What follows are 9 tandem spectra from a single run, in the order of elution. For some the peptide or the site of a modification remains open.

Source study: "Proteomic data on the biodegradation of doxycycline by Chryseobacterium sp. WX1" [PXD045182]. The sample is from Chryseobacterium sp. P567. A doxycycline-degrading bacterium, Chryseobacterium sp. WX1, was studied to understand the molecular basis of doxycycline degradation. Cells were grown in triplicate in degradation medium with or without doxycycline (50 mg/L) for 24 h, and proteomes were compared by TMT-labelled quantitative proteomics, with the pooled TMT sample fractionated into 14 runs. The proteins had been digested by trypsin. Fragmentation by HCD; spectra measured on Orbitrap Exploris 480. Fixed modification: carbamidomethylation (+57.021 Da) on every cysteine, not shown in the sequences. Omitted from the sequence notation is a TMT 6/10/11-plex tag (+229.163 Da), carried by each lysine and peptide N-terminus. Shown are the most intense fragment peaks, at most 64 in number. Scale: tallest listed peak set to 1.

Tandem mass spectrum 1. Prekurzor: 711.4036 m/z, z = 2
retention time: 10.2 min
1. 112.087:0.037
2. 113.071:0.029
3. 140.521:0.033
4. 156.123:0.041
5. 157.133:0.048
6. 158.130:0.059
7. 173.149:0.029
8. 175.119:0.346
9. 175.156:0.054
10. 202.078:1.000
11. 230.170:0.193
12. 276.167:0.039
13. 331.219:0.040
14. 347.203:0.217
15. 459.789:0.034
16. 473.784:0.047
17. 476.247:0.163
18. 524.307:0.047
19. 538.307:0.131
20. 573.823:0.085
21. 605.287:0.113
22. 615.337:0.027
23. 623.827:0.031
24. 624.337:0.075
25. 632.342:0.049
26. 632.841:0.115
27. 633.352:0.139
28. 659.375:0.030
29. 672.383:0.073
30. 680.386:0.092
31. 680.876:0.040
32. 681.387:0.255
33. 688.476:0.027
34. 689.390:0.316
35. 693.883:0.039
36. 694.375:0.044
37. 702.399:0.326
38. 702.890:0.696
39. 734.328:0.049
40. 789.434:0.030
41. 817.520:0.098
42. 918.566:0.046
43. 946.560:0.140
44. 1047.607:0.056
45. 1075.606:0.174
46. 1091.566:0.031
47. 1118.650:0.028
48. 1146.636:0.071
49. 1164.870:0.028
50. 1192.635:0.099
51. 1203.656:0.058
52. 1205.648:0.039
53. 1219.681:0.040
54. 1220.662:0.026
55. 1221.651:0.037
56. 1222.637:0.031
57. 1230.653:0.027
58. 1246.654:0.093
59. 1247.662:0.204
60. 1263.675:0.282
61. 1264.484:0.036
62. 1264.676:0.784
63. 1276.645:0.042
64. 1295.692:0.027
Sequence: TKEEAETR
Assignment confidence: 55%
Next best: TKEEEATR (confidence 20%); none of these (confidence 25%)
Two adjacent residues could be the other way round.
Observed mass: 1420.793 Da
What each peak is under the best match: 112.087 = immonium R-NH3 | 175.119 = y1 | 230.170 = cleaved tag | 276.167 = y2 | 331.219 = b1 | 473.784 = b4^2 | 476.247 = y4 | 573.823 = b6^2 | 605.287 = y5 | 615.337 = b7-H2O^2 | 688.476 = b2 | 702.399 = p-H2O^2 | 702.890 = p-NH3^2 | 734.328 = y6 | 817.520 = b3 | 918.566 = a4 | 946.560 = b4 | 1118.650 = a6 | 1146.636 = b6 | 1230.653 = b7-NH3

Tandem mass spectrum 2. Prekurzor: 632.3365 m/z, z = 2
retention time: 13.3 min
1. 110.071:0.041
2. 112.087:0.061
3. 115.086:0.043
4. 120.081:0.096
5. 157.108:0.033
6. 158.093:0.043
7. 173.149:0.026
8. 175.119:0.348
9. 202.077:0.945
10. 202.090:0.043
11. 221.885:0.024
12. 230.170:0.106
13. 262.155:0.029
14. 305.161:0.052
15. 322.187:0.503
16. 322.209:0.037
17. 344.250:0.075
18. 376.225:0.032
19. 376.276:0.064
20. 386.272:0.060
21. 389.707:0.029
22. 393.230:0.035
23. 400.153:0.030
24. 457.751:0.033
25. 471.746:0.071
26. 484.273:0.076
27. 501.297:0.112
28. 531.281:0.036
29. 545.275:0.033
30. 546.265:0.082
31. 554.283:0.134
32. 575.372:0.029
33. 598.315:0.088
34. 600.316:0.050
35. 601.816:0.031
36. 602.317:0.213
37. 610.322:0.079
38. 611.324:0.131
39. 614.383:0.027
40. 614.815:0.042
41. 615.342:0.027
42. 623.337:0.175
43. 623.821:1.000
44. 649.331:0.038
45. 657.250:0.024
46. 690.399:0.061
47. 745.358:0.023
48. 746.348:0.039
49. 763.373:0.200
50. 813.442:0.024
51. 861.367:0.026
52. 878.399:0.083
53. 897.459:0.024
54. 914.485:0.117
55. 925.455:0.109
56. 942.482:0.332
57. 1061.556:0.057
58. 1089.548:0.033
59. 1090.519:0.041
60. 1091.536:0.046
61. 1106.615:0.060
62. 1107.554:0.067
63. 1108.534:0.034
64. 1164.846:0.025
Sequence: RDNPTEFR
Assignment confidence: 85%
Next best: none of these (confidence 15%)
Mass error: +1.1 ppm
Intensity explained: 57%
Observed mass: 1262.658 Da
What each peak is: 112.087 = immonium R-NH3 | 120.081 = immonium F | 157.108 = y1-H2O | 158.093 = y1-NH3 | 175.119 = y1 | 230.170 = cleaved tag | 305.161 = y2-NH3 | 322.187 = y2 | 386.272 = b1 | 471.746 = b6^2 | 484.273 = b2-NH3 | 501.297 = b2 | 545.275 = b7^2 | 598.315 = b3-NH3 | 615.342 = b3 | 623.821 = p-NH3^2 | 649.331 = y5 | 745.358 = y6-H2O | 746.348 = y6-NH3 | 763.373 = y6 | 813.442 = b5 | 861.367 = y7-NH3 | 878.399 = y7 | 914.485 = a6 | 925.455 = b6-NH3 | 942.482 = b6 | 1061.556 = a7 | 1089.548 = b7

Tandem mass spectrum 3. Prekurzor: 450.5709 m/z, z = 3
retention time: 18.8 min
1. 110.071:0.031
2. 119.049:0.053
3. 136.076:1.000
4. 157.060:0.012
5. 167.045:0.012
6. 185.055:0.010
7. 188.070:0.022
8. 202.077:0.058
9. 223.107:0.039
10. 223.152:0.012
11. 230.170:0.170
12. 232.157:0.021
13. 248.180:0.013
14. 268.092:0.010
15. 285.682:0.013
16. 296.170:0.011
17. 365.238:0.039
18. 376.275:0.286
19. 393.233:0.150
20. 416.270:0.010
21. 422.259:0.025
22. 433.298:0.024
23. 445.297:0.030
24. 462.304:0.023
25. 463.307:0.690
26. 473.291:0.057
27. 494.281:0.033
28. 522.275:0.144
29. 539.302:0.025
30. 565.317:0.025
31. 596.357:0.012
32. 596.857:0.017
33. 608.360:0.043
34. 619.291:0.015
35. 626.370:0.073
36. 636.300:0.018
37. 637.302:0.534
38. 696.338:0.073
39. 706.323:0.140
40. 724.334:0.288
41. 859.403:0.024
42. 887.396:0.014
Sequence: YEDSYSK
Assignment confidence: 90%
Mass error: -0.6 ppm
Intensity explained: 88%
Observed mass: 1348.691 Da
What each peak is: 136.076 = immonium Y | 223.152 = y2-H2O^2 | 230.170 = cleaved tag | 232.157 = y2^2 | 365.238 = a1 | 376.275 = y1 | 393.233 = b1 | 445.297 = y2-H2O | 463.307 = y2 | 494.281 = a2 | 522.275 = b2 | 608.360 = y3-H2O | 619.291 = b3-H2O | 626.370 = y3 | 637.302 = b3 | 696.338 = a4 | 706.323 = b4-H2O | 724.334 = b4 | 859.403 = a5 | 887.396 = b5

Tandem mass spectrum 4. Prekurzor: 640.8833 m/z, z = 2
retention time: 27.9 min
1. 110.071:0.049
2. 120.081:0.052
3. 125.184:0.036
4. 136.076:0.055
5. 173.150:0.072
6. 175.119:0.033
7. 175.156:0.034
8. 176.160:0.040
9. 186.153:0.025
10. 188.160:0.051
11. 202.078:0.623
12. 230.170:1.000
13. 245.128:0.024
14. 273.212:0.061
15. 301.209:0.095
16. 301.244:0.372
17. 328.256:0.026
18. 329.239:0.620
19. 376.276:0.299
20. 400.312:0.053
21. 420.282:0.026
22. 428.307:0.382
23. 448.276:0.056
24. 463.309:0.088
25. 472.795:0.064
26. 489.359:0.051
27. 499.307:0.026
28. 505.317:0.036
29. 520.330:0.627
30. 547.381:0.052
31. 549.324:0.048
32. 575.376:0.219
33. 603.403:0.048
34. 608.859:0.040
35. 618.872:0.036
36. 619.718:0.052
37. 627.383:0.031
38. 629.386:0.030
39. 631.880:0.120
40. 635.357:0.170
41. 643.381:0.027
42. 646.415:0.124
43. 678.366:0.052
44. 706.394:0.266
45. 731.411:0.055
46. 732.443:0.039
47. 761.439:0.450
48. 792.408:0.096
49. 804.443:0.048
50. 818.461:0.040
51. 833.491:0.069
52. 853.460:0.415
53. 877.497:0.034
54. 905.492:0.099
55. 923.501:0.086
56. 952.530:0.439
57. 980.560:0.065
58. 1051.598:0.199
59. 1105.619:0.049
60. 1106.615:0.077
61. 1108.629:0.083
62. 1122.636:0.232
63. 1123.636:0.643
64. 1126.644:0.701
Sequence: AFTENLK
Assignment confidence: 90%
Mass error: -1.7 ppm
Intensity explained: 23%
Observed mass: 1279.752 Da
What each peak is: 120.081 = immonium F | 230.170 = cleaved tag | 273.212 = a1 | 301.209 = b1 | 376.276 = y1 | 420.282 = a2 | 448.276 = b2 | 489.359 = y2 | 549.324 = b3 | 603.403 = y3 | 631.880 = p-H2O^2 | 678.366 = b4 | 732.443 = y4 | 792.408 = b5 | 833.491 = y5 | 877.497 = a6 | 905.492 = b6 | 980.560 = y6

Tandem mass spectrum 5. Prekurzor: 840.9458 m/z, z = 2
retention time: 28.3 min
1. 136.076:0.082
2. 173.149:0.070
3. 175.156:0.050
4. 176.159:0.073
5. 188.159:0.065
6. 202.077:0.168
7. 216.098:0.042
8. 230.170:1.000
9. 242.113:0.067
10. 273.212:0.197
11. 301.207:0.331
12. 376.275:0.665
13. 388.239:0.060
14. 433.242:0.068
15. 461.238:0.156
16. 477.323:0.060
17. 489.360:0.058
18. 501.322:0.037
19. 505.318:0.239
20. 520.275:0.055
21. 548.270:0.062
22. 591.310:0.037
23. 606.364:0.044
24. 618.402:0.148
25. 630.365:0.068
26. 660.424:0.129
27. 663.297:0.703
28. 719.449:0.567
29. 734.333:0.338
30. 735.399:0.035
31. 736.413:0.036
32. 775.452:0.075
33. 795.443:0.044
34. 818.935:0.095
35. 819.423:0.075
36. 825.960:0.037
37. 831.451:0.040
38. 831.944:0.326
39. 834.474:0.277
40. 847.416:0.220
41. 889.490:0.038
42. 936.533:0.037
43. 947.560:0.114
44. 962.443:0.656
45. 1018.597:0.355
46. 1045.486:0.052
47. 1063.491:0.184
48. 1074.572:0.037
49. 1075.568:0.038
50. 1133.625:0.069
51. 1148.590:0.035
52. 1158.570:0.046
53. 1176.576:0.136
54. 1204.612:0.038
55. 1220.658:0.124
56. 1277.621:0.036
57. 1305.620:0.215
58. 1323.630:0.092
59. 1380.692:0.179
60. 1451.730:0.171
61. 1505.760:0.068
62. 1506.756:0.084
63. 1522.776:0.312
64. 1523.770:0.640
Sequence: ACSDAIDTLEK
Assignment confidence: 99%
Mass error: -2.1 ppm
Intensity explained: 71%
Observed mass: 1679.877 Da
What each peak is: 230.170 = cleaved tag | 273.212 = a1 | 301.207 = b1 | 376.275 = y1 | 433.242 = a2 | 461.238 = b2 | 505.318 = y2 | 520.275 = a3 | 548.270 = b3 | 618.402 = y3 | 663.297 = b4 | 719.449 = y4 | 734.333 = b5 | 819.423 = a6 | 831.944 = p-H2O^2 | 834.474 = y5 | 847.416 = b6 | 947.560 = y6 | 962.443 = b7 | 1018.597 = y7 | 1045.486 = b8-H2O | 1063.491 = b8 | 1133.625 = y8 | 1158.570 = b9-H2O | 1176.576 = b9 | 1220.658 = y9 | 1277.621 = a10 | 1305.620 = b10 | 1380.692 = y10

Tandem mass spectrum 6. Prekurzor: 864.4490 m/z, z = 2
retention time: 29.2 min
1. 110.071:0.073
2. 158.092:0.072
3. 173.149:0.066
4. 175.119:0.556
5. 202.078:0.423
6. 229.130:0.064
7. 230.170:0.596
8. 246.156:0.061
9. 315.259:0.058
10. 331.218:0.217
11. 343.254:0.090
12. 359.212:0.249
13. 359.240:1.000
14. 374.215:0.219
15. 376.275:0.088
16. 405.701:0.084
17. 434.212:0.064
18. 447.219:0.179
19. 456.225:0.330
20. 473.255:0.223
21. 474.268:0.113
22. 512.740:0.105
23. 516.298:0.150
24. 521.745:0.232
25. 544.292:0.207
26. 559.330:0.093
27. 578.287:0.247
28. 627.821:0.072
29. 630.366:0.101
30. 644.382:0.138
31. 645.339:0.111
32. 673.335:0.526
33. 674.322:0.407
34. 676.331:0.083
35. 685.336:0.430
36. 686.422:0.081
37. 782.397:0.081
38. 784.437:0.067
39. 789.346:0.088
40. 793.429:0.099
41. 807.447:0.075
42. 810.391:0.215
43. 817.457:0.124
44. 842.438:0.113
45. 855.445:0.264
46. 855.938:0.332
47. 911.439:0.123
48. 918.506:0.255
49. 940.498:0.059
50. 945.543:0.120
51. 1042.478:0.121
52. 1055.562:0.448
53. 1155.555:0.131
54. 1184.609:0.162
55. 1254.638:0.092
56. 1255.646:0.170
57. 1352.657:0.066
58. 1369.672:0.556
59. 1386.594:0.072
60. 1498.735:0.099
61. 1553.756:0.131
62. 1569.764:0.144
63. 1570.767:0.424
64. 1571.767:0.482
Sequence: ENAEHTMLVDLAR
Assignment confidence: 99%
Mass error: -2.3 ppm
Intensity explained: 70%
Observed mass: 1726.883 Da
What each peak is: 110.071 = immonium H | 158.092 = y1-NH3 | 175.119 = y1 | 229.130 = y2-NH3 | 230.170 = cleaved tag | 246.156 = y2 | 331.218 = a1 | 359.212 = b1 | 359.240 = y3 | 447.219 = b6-H2O^2 | 456.225 = b6^2 | 473.255 = b2 | 474.268 = y4 | 512.740 = b7-H2O^2 | 516.298 = a3 | 521.745 = b7^2 | 544.292 = b3 | 578.287 = b8^2 | 627.821 = b9^2 | 645.339 = a4 | 673.335 = b4 | 676.331 = b10-H2O^2 | 685.336 = b10^2 | 686.422 = y6 | 782.397 = a5 | 810.391 = b5 | 817.457 = y7 | 855.445 = p-H2O^2 | 855.938 = p-NH3^2 | 911.439 = b6 | 918.506 = y8 | 1042.478 = b7 | 1055.562 = y9 | 1155.555 = b8 | 1184.609 = y10 | 1254.638 = b9 | 1255.646 = y11 | 1369.672 = b10

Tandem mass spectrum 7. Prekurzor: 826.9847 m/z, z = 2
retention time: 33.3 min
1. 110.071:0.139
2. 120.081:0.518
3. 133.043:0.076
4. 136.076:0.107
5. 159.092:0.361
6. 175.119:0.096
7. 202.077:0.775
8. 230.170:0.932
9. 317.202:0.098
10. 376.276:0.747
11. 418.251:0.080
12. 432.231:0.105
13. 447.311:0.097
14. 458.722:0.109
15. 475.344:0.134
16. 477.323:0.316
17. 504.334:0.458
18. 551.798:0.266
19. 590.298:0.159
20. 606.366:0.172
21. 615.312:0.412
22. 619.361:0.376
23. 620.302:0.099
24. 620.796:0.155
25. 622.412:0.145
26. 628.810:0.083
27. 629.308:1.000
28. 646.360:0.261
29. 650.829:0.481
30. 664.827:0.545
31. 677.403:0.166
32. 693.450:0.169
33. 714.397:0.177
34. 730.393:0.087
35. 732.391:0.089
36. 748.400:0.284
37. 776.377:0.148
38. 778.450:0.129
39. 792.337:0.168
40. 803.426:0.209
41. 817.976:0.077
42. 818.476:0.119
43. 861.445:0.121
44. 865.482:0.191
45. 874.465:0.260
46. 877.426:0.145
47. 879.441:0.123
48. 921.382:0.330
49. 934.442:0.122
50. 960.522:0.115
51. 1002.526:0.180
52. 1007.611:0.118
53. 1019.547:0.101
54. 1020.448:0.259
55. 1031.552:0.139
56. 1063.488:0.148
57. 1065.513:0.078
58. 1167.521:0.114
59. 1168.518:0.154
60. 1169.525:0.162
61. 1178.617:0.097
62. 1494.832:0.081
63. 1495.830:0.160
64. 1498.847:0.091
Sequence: STIDNTVAFVK
Assignment confidence: 98%
Mass error: -0.1 ppm
Intensity explained: 27%
Observed mass: 1651.955 Da
What each peak is: 120.081 = immonium F | 230.170 = cleaved tag | 317.202 = b1 | 376.276 = y1 | 418.251 = b2 | 475.344 = y2 | 622.412 = y3 | 646.360 = b4 | 693.450 = y4 | 817.976 = p-H2O^2 | 818.476 = p-NH3^2 | 861.445 = b6 | 960.522 = b7 | 1007.611 = y7 | 1031.552 = b8 | 1178.617 = b9

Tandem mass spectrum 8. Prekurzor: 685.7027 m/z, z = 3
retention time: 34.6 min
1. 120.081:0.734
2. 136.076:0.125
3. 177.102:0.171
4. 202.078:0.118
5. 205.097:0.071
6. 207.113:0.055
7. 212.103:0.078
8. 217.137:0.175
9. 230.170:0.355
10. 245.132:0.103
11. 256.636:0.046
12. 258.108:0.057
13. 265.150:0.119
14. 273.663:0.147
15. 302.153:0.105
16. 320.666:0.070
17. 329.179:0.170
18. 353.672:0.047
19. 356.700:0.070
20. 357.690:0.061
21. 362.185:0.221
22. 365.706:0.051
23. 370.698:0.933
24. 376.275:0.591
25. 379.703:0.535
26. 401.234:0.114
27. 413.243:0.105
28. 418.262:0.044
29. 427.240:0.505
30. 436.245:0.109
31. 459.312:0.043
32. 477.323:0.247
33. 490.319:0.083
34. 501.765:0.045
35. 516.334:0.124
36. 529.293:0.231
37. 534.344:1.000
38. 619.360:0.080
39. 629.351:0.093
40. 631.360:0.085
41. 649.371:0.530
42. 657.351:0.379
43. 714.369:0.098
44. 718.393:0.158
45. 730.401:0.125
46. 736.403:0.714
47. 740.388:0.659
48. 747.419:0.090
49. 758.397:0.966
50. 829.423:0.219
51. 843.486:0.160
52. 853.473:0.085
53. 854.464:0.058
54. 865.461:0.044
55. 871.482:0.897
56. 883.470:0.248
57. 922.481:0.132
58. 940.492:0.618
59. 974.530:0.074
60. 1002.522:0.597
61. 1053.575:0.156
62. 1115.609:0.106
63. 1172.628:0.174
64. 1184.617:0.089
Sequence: GNQQTIMLGFSDGTK
Assignment confidence: 99%
Mass error: -0.5 ppm
Intensity explained: 71%
Observed mass: 2054.086 Da
What each peak is: 120.081 = immonium F | 177.102 = GF-CO internal | 205.097 = GF internal | 217.137 = IM-CO internal | 230.170 = cleaved tag | 245.132 = IM internal | 302.153 = MLG internal | 376.275 = y1 | 401.234 = b2 | 459.312 = y2-H2O | 477.323 = y2 | 516.334 = y3-H2O | 529.293 = b3 | 534.344 = y3 | 631.360 = y4-H2O | 649.371 = y4 | 657.351 = b4 | 718.393 = y5-H2O | 730.401 = a5 | 736.403 = y5 | 740.388 = b5-H2O | 758.397 = b5 | 843.486 = a6 | 853.473 = b6-H2O | 865.461 = y6-H2O | 871.482 = b6 | 883.470 = y6 | 922.481 = y7-H2O | 940.492 = y7 | 974.530 = a7 | 1002.522 = b7 | 1053.575 = y8 | 1115.609 = b8 | 1172.628 = b9 | 1184.617 = y9

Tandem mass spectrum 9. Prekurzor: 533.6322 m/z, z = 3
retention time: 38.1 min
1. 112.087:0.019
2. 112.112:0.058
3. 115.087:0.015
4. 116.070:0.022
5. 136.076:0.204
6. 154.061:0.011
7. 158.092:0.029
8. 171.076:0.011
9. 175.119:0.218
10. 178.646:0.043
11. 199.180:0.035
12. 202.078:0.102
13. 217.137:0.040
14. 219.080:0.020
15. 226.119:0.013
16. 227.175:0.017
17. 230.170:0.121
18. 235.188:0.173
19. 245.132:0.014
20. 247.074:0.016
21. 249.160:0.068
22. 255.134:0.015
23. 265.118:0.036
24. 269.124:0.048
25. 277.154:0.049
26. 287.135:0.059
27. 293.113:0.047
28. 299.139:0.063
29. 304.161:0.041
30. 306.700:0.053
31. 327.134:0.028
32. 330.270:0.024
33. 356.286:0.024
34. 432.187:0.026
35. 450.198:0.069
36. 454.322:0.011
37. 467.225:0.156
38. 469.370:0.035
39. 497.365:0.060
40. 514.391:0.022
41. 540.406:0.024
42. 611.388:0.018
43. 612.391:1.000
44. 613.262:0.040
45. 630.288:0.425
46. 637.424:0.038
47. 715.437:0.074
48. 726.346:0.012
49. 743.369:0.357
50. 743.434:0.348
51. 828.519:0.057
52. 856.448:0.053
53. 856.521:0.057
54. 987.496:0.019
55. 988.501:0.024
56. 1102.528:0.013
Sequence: no reliable match
Observed mass: 1597.875 Da